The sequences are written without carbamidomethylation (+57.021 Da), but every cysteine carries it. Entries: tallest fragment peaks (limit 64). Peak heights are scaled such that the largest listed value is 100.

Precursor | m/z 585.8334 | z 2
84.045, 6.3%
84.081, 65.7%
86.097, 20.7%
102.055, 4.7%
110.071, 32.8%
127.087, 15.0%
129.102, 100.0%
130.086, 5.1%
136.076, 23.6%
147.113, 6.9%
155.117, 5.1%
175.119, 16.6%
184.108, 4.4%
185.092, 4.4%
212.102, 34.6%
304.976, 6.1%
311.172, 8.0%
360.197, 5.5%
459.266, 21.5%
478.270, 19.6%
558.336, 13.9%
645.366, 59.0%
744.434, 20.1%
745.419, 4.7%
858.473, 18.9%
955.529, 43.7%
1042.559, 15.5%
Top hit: KSPNVSVVAGGR (confidence 99%)
PTMs: none
Calculated monoisotopic mass: 1169.6517 Da
Cleavages seen: 9 of 11
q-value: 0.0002
Order taken from the database: A9-G11
Explained peaks:
- 175.119: y1
- 360.197: y4
- 459.266: y5
- 558.336: y6
- 645.366: y7
- 744.434: y8
- 858.473: y9
- 955.529: y10
- 478.270: y10(2+)
- 1042.559: y11
- 184.108: int PN-CO
- 185.092: int SP
- 212.102: int PN
- 311.172: int PNV
- 84.081: immonium K-NH3

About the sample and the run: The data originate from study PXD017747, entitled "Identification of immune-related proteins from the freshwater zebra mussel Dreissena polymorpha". Organism of origin: Dreissena polymorpha. Digestion was done with trypsin. Measurements were performed with Q Exactive HF as the instrument.